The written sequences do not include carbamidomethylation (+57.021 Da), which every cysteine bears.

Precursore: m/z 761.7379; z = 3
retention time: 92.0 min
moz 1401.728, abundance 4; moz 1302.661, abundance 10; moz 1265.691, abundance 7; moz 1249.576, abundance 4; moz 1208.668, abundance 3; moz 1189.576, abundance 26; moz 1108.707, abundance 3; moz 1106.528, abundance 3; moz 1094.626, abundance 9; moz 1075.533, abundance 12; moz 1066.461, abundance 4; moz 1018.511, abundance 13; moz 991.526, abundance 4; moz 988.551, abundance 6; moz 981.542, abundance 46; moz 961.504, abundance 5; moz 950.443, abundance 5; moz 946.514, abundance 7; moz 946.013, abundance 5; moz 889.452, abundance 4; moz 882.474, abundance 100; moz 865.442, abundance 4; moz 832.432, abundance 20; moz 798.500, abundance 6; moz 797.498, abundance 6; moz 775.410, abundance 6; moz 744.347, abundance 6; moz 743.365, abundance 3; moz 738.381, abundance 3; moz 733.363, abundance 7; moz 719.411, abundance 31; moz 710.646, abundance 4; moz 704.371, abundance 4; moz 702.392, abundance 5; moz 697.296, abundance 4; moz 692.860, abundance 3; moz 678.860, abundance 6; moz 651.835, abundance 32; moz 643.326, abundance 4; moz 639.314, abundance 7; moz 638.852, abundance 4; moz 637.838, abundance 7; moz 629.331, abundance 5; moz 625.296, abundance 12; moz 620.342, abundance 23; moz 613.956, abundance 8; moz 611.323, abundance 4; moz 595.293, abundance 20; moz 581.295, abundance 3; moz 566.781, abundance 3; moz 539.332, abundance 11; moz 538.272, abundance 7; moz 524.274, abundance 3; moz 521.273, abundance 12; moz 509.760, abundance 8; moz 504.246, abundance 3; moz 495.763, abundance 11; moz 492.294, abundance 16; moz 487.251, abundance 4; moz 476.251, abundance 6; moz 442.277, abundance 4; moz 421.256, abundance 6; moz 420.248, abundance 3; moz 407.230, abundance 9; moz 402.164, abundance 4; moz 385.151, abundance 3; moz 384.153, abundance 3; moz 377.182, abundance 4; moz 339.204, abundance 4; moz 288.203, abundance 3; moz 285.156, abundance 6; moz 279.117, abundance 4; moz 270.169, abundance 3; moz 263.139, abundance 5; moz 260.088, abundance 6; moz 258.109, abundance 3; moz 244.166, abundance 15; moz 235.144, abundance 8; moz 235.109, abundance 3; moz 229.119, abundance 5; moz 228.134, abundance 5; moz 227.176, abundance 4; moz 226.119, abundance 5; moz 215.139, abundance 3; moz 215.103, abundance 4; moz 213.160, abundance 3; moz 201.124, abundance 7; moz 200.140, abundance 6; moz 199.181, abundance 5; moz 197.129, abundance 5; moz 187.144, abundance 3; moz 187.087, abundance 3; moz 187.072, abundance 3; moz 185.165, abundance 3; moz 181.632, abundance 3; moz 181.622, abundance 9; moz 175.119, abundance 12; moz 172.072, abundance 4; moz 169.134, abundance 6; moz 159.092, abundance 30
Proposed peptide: GILHAPDAGWGNLVYVVNYPK
Probability correct: 99%
Mods: none | Chemical formula: C108H159N27O28 | Precursor mass error: +3.1 ppm | Explained intensity: 65% | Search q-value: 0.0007 | Termini: one end was not made by the enzyme
Peak annotations: 159.092 -> immonium W; 172.072 -> internal GN; 185.165 -> internal LV-CO; 187.072 -> internal DA; 199.181 -> internal IL-CO; 200.140 -> internal NL-CO; 213.160 -> internal LV; 227.176 -> internal IL; 228.134 -> internal NL; 235.144 -> internal VY-CO; 244.166 -> y_2; 263.139 -> internal VY; 285.156 -> internal GNL; 377.182 -> internal VNY; 407.230 -> y_3; 421.256 -> b_4; 476.251 -> internal YVVN; 492.294 -> b_5; 504.246 -> y_4-NH3; 509.760 -> b_10++; 521.273 -> y_4; 538.272 -> b_11++; 595.293 -> b_12++; 620.342 -> y_5; 643.326 -> b_13-NH3++; 651.835 -> b_13++; 692.860 -> b_14-NH3++; 704.371 -> b_7; 719.411 -> y_6; 775.410 -> b_8; 832.432 -> b_9; 865.442 -> y_7-NH3; 882.474 -> y_7; 981.542 -> y_8; 1018.511 -> b_10; 1075.533 -> b_11; 1094.626 -> y_9; 1189.576 -> b_12; 1208.668 -> y_10; 1265.691 -> y_11; 1302.661 -> b_13; 1401.728 -> b_14

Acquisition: Organism of origin: Cricetulus griseus. The sample: strain: CHO-K1GS (non-antibody producing); material: cell pellet; medium: CD FortiCHO with 4 mM L-glutamine; treatment: cycloheximide before harvest; dose: 100 µg/ml for 5 min; time: 96 h (exponential phase). The digestion used trypsin. Acquisition details: instrument Orbitrap Eclipse, fragmentation HCD.